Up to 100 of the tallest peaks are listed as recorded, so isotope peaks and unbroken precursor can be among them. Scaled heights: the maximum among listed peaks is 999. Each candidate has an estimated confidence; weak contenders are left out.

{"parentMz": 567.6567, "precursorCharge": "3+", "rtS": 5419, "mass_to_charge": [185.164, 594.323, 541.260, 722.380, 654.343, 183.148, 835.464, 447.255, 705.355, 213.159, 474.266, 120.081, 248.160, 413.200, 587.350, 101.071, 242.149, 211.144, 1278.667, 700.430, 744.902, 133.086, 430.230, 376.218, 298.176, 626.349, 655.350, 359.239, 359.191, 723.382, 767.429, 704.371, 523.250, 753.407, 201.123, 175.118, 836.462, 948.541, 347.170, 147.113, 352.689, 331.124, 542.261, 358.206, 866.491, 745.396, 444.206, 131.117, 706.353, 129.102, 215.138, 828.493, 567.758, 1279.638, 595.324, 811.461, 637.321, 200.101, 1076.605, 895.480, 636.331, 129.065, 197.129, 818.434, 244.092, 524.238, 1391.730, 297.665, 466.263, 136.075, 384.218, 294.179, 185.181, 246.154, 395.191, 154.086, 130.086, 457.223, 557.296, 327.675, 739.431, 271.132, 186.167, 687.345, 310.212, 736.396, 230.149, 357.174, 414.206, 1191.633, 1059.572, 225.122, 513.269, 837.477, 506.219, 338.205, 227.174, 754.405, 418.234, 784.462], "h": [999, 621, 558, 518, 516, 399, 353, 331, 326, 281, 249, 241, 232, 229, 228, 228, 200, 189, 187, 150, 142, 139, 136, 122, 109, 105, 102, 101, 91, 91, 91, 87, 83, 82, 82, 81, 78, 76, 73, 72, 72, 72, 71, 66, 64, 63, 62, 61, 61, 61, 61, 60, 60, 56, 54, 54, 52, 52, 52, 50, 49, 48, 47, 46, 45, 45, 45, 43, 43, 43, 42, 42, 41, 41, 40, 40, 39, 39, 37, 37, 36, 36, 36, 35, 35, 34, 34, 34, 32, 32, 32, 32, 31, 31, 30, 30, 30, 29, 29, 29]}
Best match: VIPLSDQILQFAQTK [99%]
Modifications: none; Calculated monoisotopic mass: 1699.9509 Da; Intensity explained: 77%; Cleavages seen: 13 of 14; Precursor neutral mass: 1699.948 Da
What each peak is:
a2 185.164
y5 594.323
PLSDQ internal 541.260
y6 722.380
PLSDQI internal 654.343
IP-CO internal 183.148
y7 835.464
y4 447.255
y6-NH3 705.355
b2 213.159
Imm-F 120.081
y2 248.160
PLSD internal 413.200
Imm-Q 101.071
QI internal 242.149
IP internal 211.144
y11 1278.667
y13++ 744.902
y4-NH3 430.230
y3 376.218
PLS internal 298.176
PLSDQI internal M+1 655.350
y3-NH3 359.191
y6 M+1 723.382
y6-H2O 704.371
b7 753.407
LS internal 201.123
y7 M+1 836.462
y8 948.541
QFA internal 347.170
y1 147.113
y6-H2O++ 352.689
SDQ internal 331.124
PLSDQ internal M+1 542.261
y3-H2O 358.206
b8 866.491
LSDQ internal 444.206
y6-NH3 M+1 706.353
y1-H2O 129.102
y5 M+1 595.324
AQ internal 200.101
y9 1076.605
y7-NH3 818.434
DQ internal 244.092
y5++ 297.665
y8-NH3++ 466.263
y1-NH3 130.086
a2 M+1 186.167
b3 310.212
y2-H2O 230.149
DQI internal 357.174
PLSD internal M+1 414.206
y10 1191.633
y9-NH3 1059.572
IL internal 227.174
b7 M+1 754.405
y7++ 418.234

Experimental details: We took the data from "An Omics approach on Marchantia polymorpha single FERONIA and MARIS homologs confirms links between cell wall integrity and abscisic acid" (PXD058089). Taxon: Marchantia polymorpha. Recorded for this sample: run type: fraction series; material: thallus with rhizoids; pooled conditions: Tak-1, Tak-2, Mpfer-1, Mpmri-1; extract: strong cation exchange fractionation; fraction: SCX fraction 7. The protease here was trypsin. Spectra from Q Exactive Plus, fragmentation method HCD.